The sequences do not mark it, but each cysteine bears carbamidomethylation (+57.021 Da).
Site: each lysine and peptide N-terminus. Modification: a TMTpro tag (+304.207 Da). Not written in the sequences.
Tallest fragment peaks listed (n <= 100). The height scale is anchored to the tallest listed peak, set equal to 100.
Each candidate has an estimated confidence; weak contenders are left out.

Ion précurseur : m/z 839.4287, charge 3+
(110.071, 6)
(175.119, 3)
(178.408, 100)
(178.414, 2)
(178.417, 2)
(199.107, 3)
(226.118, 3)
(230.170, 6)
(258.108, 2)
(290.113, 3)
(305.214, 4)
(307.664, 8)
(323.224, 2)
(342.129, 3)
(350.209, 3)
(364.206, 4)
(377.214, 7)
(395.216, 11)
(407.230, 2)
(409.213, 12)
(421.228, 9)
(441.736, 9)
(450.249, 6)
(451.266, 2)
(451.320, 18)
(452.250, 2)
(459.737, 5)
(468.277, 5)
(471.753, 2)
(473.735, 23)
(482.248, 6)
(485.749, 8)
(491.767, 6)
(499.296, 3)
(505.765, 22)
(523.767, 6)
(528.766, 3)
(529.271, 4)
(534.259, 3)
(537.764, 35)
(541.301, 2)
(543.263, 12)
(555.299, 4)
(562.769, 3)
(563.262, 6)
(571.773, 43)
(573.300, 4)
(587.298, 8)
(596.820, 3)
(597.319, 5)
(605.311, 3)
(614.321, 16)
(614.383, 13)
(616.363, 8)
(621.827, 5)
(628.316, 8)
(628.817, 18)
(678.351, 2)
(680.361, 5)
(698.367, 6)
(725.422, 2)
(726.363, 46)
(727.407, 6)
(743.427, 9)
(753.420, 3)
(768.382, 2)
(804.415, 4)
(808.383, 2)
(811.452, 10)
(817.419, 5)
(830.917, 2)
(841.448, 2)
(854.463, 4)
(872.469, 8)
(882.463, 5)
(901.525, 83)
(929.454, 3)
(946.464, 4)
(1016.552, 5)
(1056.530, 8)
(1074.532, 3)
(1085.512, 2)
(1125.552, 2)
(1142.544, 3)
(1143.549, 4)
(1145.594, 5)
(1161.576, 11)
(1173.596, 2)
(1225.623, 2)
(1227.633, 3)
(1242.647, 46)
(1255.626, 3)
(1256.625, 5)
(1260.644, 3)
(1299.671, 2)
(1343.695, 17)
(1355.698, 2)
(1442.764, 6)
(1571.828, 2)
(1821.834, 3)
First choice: M[Oxidation]LDHEQVTPEDPGAQFLIR (99%)
Mods: oxidation on M1; Elemental formula: C104[13C]7H175N27[15N]2O35S; Precursor error: -2.3 ppm; Backbone bonds with an ion: 11 of 18; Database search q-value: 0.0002; Protein's organism: Homo sapiens; Observed mass: 2515.264 Da
Annotated peaks:
mz,ion
110.07,imm H
175.12,y1
226.12,int(PGA)
305.21,cleaved tag
342.13,int(PED)
409.21,b4^2
451.27,y8^2
452.25,b1
473.74,b5^2
537.76,b6^2
573.30,y10^2
587.30,b7^2
616.36,b3-CH4SO
621.83,y11^2
628.82,b8-H2O^2
680.36,b3
753.42,b4-CH4SO
808.38,b11^2
817.42,b4
882.46,b5-CH4SO
901.53,y8
946.46,b5
1016.55,y9
1145.59,y10
1173.60,b7
1225.62,y11-NH3
1242.65,y11
1256.63,b8-H2O
1343.70,y12
1442.76,y13

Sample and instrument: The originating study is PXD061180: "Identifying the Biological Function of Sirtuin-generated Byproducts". The biological material was derived from Homo sapiens. Proteins were subjected to digestion with trypsin. These are HCD spectra acquired on Orbitrap Fusion Lumos.